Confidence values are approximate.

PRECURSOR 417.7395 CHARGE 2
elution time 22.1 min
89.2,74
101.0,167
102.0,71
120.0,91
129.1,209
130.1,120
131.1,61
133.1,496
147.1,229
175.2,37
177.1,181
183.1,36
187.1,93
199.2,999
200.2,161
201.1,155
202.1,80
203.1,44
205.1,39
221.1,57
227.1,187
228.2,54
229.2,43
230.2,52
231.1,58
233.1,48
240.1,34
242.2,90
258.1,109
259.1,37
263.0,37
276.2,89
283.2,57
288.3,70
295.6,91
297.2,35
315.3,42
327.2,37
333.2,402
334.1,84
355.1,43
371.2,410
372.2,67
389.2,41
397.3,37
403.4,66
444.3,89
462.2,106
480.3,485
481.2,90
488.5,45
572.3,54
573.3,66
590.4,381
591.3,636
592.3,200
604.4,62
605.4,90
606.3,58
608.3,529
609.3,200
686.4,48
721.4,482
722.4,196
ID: LLQFGEK
Assignment confidence: almost certain
Lower-ranked matches: -
Theoretical neutral mass: 833.4647 Da | Cleavages seen: 6 of 6 | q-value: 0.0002 | Precursor neutral mass: 833.464 Da
Assigned peaks:
120.0 → immonium F
129.1 → y1-H2O
147.1 → y1
199.2 → a2
227.1 → b2
258.1 → y2-H2O
276.2 → y2
327.2 → a3
333.2 → y3
462.2 → y4-H2O
480.3 → y4
481.2 → y4 13C
591.3 → y5-NH3
592.3 → y5-NH3 13C
608.3 → y5
609.3 → y5 13C
721.4 → y6
722.4 → y6 13C

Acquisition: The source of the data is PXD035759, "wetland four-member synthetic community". Sample details: organism: Ruminiclostridium cellulolyticum + Desulfovibrio vulgaris + Methanospirillum hungatei + Methanosaeta concilii; strain: H10 + Hildenborough + JF-1 + GP6; material: cells (quad-culture cell pellet); medium: modified VM medium with 10 g/L cellulose. The protease used was trypsin. Measured on LTQ Orbitrap Elite (HCD). MS2 resolution: low (0.5 m/z tolerance).